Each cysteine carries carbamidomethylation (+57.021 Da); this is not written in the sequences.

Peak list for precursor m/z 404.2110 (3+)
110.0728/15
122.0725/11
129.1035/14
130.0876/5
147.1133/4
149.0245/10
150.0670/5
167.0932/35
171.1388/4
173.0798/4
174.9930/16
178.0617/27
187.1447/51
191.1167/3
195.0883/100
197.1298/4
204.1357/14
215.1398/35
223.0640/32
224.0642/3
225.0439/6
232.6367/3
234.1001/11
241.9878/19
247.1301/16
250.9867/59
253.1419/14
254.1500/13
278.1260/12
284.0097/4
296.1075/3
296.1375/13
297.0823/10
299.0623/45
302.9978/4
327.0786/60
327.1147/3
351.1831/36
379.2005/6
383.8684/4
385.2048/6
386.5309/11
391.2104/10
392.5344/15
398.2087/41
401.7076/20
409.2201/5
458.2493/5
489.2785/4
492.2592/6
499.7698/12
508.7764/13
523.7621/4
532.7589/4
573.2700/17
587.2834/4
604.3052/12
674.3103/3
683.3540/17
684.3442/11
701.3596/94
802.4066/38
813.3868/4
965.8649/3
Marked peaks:
110.0728: Imm-H
129.1035: y1-H2O
130.0876: y1-NH3
147.1133: y1
167.0932: y3 2+
187.1447: internal-TL-CO
195.0883: b2
197.1298: internal-TL-H2O
204.1357: y2
215.1398: internal-TL
278.1260: b3-H2O
296.1375: b3
351.1831: y6 2+
385.2048: y10 3+
391.2104: b4-H2O
398.2087: p-H2O 3+
401.7076: y7 2+
409.2201: b4
458.2493: y8 2+
489.2785: y4
492.2592: b5-H2O
499.7698: y9-H2O 2+
508.7764: y9 2+
532.7589: b10 2+
587.2834: y5-NH3
604.3052: y5
683.3540: y6-H2O
701.3596: y6
802.4066: y7
Top candidate: GHTLTPDREGK
Assignment confidence: 99%
Mods: none
Elemental formula: C50H83N17O18
Theoretical neutral mass: 1209.6102 Da
Organism: Homo sapiens
Observed mass: 1209.611 Da

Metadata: Source organism: Homo sapiens. The spectra were recorded with HCD fragmentation.